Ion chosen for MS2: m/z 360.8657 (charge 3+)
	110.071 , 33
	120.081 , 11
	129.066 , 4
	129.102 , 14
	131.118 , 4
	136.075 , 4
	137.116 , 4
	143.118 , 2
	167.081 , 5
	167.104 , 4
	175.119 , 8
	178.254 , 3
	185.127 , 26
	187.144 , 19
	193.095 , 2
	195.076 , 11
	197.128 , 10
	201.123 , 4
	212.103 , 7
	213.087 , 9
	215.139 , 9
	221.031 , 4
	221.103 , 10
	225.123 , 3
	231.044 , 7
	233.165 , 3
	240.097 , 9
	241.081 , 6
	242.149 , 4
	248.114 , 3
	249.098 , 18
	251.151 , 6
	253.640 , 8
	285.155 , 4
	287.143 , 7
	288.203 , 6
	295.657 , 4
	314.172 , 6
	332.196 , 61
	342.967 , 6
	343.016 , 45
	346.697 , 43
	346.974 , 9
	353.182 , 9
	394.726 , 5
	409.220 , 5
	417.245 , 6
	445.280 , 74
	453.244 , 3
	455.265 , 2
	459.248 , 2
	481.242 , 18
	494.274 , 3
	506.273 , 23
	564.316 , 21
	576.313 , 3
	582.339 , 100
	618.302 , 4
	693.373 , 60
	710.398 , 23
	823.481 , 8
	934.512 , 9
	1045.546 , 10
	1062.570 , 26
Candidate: QEIQHLFR[Label:13C(6)15N(4)] (99%)
Share of listed intensity explained: 52%; Bonds covered: 6 of 7; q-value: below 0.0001; Source protein: Dolichyl-diphosphooligosaccharide--protein glycosyltransferase subunit 2 (RPN2, P04844); Position in protein: 524-531; Species: Homo sapiens; Stretches of unproven order: Q1-E2
What each peak is:
immonium H	110.071
immonium F	120.081
y1	185.127
b2-H2O	240.097
b2-NH3	241.081
internal IQ	242.149
internal HL	251.151
y2	332.196
b3-H2O	353.182
y3	445.280
b4-H2O	481.242
y4	582.339
b5-H2O	618.302
y5-NH3	693.373
y5	710.398
y6	823.481
y7-H2O	934.512

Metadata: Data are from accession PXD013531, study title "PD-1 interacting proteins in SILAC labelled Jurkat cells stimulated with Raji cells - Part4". Sample source (organism): Homo sapiens. The sample: strain: Jurkat T cells with heavy-labelled Raji B cells; material: PD-1-OST affinity-purified complexes from cell lysate; extract: Strep-Tactin affinity purification. The digest was prepared with trypsin. The mass spectrometer used for acquisition was Orbitrap Fusion Lumos. Note that fragments of known charge are reported as if singly charged.